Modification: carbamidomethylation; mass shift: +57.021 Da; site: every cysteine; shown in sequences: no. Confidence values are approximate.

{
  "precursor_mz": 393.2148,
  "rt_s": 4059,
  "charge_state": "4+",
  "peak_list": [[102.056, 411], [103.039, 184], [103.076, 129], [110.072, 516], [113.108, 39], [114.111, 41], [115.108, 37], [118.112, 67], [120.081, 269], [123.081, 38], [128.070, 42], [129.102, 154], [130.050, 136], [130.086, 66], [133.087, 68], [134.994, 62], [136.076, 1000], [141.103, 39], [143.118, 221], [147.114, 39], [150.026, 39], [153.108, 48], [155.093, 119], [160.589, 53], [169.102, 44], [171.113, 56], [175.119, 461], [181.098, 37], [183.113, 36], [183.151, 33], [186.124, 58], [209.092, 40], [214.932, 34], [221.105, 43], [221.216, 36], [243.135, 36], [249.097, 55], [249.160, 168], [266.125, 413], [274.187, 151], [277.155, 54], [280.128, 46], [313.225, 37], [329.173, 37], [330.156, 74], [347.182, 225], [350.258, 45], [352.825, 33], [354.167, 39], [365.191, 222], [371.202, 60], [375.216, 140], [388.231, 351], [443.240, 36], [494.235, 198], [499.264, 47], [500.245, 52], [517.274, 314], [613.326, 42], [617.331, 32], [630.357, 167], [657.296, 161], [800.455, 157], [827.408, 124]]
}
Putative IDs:
- HQVEYLGLLENVR 0.99
Modifications: none; Calculated monoisotopic mass: 1568.8311 Da; Explained intensity: 69%; Bond coverage: 11 of 12; From protein: Unconventional myosin-Id (MYO1D, O94832); Residues: 608-620; Species: Homo sapiens; Measured neutral mass: 1568.830 Da; Residues the ladder does not order: H1-Q2
Identified fragments: 175.12: y1; 274.19: y2; 388.23: y3; 517.27: y4; 630.36: y5; 800.46: y7; 266.13: b2; 365.19: b3; 494.24: b4; 657.30: b5; 827.41: b7; 371.20: y3-NH3; 499.26: y4-H2O; 500.25: y4-NH3; 613.33: y5-NH3; 249.10: b2-NH3; 347.18: b3-H2O; 143.12: LG-CO internal; 171.11: LG internal; 243.14: LE internal; 249.16: YL-CO internal; 277.16: YL internal; 102.06: immonium E; 110.07: immonium H; 136.08: immonium Y

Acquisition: Sample species: Homo sapiens. The sample: material: colon tissue; method: LC-MS/MS, Q Exactive HF. Protein cleavage by trypsin. Fragmentation by HCD.